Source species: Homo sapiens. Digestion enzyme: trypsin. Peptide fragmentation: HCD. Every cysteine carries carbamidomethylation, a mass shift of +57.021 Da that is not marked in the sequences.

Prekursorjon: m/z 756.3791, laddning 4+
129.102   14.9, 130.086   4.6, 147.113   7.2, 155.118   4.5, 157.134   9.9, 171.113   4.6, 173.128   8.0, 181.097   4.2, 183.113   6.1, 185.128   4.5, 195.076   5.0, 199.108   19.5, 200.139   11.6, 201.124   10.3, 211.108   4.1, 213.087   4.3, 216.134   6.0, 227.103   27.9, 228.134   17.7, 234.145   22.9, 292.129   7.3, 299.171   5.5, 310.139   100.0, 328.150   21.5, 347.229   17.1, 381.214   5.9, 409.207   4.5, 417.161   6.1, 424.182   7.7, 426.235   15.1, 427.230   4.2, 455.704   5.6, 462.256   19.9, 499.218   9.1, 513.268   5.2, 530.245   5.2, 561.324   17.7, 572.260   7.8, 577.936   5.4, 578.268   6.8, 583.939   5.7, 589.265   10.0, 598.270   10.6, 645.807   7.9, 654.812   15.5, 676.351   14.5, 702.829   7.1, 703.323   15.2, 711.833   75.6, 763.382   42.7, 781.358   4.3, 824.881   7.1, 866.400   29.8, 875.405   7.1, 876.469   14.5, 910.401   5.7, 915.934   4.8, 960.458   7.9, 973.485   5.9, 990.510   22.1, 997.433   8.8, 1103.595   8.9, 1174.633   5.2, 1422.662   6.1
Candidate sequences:
1. KENQGSHESPTLNPETVAINLSDVDLSK: very strong, 99%
Mods: none; Calculated mass: 3021.4891 Da; Precursor error: -0.6 ppm; Matched intensity: 90%; Bond coverage: 19 of 27; Source protein: Tumor necrosis factor receptor superfamily member 6 (FAS, P25445); Position in protein: 204-231; Precursor neutral mass: 3021.487 Da; Residues the ladder does not order: K1-H7, P10-T11, P14-E15
Ions assigned: {"y1": 147.113, "y2": 234.145, "y3": 347.229, "y4": 462.256, "y5": 561.324, "y6": 676.351, "y7": 763.382, "y8": 876.469, "y9": 990.510, "y10": 1103.595, "y11": 1174.633, "b7": 781.358, "b8": 910.401, "b8 2+": 455.704, "b9": 997.433, "b9 2+": 499.218, "b11 2+": 598.270, "b12 2+": 654.812, "b13": 1422.662, "b13 2+": 711.833, "b15 2+": 824.881, "b16 2+": 875.405, "b16 3+": 583.939, "b18 2+": 960.458, "y1-H2O": 129.102, "y1-NH3": 130.086, "y2-H2O": 216.134, "y9-NH3": 973.485, "b11-H2O 2+": 589.265, "b12-H2O 2+": 645.807, "b13-H2O 2+": 702.829, "b13-NH3 2+": 703.323, "b16-H2O 2+": 866.400, "b17-H2O 2+": 915.934, "int(AI-CO)": 157.134, "int(VA)": 171.113, "int(TV-CO)": 173.128, "int(PT-H2O)": 181.097, "int(TV-H2O)": 183.113, "int(AI)": 185.128, "int(PT)": 199.108, "int(LN-CO)": 200.139, "int(TV)": 201.124, "int(PE)": 227.103, "int(LN)": 228.134, "int(AIN)": 299.171, "int(PET-H2O)": 310.139, "int(PET)": 328.150, "int(SDVD)": 417.161, "int(PTLN)": 426.235}